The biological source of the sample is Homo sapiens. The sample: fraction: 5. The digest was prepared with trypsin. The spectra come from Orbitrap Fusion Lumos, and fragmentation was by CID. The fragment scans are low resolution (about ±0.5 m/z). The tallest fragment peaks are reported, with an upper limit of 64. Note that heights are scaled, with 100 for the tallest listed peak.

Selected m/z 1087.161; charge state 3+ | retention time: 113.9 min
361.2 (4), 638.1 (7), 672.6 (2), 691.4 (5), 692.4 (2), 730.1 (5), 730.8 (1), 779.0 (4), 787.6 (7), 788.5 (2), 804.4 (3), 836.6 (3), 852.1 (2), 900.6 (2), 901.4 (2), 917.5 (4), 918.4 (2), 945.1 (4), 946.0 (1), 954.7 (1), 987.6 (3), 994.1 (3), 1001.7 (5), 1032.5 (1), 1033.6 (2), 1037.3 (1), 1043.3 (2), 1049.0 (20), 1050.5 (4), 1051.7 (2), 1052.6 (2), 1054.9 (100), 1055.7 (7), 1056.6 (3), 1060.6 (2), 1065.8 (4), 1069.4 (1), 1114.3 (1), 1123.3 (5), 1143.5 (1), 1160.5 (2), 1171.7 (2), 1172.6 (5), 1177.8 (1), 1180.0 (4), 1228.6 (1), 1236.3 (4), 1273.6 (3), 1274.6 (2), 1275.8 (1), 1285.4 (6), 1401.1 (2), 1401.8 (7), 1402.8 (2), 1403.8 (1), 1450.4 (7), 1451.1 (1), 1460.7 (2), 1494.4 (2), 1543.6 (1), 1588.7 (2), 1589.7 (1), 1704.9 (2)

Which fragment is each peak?
y2+ at 361.2 | y5+ at 691.4 | y6+ at 804.4 | y7+ at 917.5 | y9+ at 1160.5 | y10+ at 1273.6 | y13+ at 1588.7 | b9++ at 779.0 | b10++ at 836.6 | b14++ at 1050.5 | b18++ at 1285.4 | b21++ at 1450.4 | b9-H3PO4++ at 730.1 | b10-H3PO4++ at 787.6 | b11-H3PO4++ at 852.1 | b13-H3PO4++ at 945.1 | b14-H3PO4++ at 1001.7 | b15-H3PO4++ at 1065.8 | b16-H3PO4++ at 1123.3 | b17-H3PO4++ at 1180.0 | b18-H3PO4++ at 1236.3 | b22-H3PO4++ at 1494.4 | a5+ at 1060.6 | precursor-H3PO4+++ at 1054.9 | y5+ isotope at 692.4 | y7+ isotope at 918.4 | y13+ isotope at 1589.7

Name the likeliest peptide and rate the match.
{"(+229.16)-K(+229.16)EEENADS(+79.97)DDEGELQDLLSQDWR": "confident"}

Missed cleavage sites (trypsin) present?
1 skipped, after K1.